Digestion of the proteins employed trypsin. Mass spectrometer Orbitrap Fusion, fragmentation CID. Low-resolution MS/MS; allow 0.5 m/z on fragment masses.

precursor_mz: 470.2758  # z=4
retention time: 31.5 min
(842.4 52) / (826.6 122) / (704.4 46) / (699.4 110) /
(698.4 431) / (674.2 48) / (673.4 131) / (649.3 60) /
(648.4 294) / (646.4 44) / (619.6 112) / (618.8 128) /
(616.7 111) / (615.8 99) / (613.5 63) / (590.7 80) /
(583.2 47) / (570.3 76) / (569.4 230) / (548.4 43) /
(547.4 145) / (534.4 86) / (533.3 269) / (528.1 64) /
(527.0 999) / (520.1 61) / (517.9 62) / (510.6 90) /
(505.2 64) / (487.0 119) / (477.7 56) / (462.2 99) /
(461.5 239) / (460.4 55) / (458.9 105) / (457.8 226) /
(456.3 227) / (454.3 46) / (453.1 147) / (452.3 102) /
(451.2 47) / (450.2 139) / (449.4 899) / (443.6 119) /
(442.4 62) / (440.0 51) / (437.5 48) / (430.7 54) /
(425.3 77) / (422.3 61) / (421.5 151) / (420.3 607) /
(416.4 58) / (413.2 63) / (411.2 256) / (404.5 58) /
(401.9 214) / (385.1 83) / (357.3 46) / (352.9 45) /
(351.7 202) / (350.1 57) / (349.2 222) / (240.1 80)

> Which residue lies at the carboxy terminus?
It is arginine (R).

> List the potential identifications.
TRVVLEKPIGHDLASSR
Chance of being right: 99%

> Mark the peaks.
349.2 y3; 420.3 y4; 533.3 y5; 648.4 y6; 842.4 y8; 527.0 y10(2+); 351.7 y10(3+); 357.3 b3; 456.3 b4; 569.4 b5; 698.4 b6; 826.6 b7; 462.2 b8(2+); 547.4 b10(2+); 615.8 b11(2+); 673.4 b12(2+); 449.4 b12(3+); 240.1 b2-H2O; 350.1 y3+i; 421.5 y4+i; 534.4 y5+i; 570.3 b5+i; 649.3 y6+i; 699.4 b6+i

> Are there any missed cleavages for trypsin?
Uncut after R2; total 1.

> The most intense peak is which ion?
m/z 527.0 represents y10(2+), namely the last 10 residues (PIGHDLASSR), charge 2+.